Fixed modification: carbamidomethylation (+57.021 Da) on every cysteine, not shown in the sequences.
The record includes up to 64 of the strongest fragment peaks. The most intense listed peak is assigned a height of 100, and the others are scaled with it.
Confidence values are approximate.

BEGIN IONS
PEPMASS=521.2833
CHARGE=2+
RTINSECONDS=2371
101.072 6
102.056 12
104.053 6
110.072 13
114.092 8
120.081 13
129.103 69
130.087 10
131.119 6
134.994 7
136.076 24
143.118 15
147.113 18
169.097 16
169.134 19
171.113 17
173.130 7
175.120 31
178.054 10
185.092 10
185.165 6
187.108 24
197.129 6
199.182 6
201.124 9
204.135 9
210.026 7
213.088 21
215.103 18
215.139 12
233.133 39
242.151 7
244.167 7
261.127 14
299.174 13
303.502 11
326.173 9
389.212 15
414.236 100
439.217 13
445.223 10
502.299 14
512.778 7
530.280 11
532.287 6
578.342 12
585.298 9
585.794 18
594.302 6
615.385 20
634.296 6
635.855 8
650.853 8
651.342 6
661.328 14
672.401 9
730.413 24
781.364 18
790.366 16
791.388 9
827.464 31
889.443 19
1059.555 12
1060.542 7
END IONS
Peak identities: y1 at 147.113 | y2 at 204.135 | y4 at 389.212 | y5 at 502.299 | y6 at 615.385 | y7 at 730.413 | y8 at 827.464 | y8 2+ at 414.236 | b2 at 215.103 | y1-H2O at 129.103 | y1-NH3 at 130.087 | a2 at 187.108 | internal INA at 299.174 | internal PDL at 326.173
Peptide call: VDPDLINAGK (0.99)
Monoisotopic mass: 1040.5502 Da
Explained intensity: 39%
Neutral mass: 1040.552 Da
Residues the ladder does not order: V1-D2, N7-A8

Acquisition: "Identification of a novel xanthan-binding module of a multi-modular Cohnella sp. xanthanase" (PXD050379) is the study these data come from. Species sampled: Cohnella sp. The sample: strain: 56 VKM B-36720; genome: JAZDQE000000000; material: culture supernatant (secretome); extract: in-gel tryptic digest. The peptides come from proteins digested with trypsin. Spectra from Q Exactive HF, fragmentation method HCD.